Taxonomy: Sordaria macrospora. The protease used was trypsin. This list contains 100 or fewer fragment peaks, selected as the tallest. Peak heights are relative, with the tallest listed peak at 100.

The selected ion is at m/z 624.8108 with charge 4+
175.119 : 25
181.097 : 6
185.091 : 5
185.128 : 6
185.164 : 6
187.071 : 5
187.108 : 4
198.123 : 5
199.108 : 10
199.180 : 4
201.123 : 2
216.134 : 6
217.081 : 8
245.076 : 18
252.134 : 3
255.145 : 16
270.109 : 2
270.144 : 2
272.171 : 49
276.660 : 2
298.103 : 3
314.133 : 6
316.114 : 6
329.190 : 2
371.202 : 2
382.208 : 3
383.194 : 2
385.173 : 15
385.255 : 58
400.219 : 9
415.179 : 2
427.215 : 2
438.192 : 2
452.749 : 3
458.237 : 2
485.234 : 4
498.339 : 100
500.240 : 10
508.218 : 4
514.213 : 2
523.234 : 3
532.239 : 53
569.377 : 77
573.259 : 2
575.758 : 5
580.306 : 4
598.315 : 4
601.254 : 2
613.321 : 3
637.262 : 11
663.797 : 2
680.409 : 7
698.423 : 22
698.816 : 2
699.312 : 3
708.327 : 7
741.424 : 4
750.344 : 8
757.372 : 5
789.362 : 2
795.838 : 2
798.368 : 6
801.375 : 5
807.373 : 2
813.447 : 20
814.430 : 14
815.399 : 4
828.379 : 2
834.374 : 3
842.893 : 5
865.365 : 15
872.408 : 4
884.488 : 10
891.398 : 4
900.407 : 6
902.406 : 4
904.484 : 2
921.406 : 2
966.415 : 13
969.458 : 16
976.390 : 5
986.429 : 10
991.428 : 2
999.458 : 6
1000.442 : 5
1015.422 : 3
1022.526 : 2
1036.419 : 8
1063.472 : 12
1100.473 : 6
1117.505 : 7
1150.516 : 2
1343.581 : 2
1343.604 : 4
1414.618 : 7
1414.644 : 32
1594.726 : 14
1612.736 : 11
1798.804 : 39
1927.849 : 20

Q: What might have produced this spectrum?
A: KSPSPTTDGDNKDAPTADEALIPR
Certainty: confident
Not ruled out: n/a

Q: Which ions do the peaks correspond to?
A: y1 175.119, y2 272.171, y3 385.255, y4 498.339, y5 569.377, y6 698.423, y7 813.447, y8 884.488, b2 216.134, b4 400.219, b6 598.315, b11 1100.473, b13 1343.604, b14 1414.644, b16 1612.736, b18 1798.804, b19 1927.849, y2-NH3 255.145, y6-H2O 680.409, b2-H2O 198.123, b2-NH3 199.108, b4-H2O 382.208, b4-NH3 383.194, b6-H2O 580.306, b13-NH3++ 663.797, b14-H2O++ 698.816, b14-NH3++ 699.312, b16-H2O 1594.726, b16-NH3++ 798.368, b18-NH3++ 891.398, b20-NH3++ 991.428, int. SP 185.091, int. AL 185.128, int. DA 187.071, int. TD 217.081, int. DE 245.076, int. APT-H2O 252.134, int. APT 270.144, int. ADE-H2O 298.103, int. ADE 316.114, int. DAPT 385.173, int. PTTD 415.179, int. PTADE 514.213

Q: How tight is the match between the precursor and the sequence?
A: The m/z should be 624.8108 in theory, so the error is 0.0 ppm.

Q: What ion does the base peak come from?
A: m/z 498.339 corresponds to y4, i.e. the last 4 residues (LIPR), charge 1+.

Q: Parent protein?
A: Nudix hydrolase domain-containing protein (SMACR_02994, A0A8S8ZYE7), residues 227 to 250.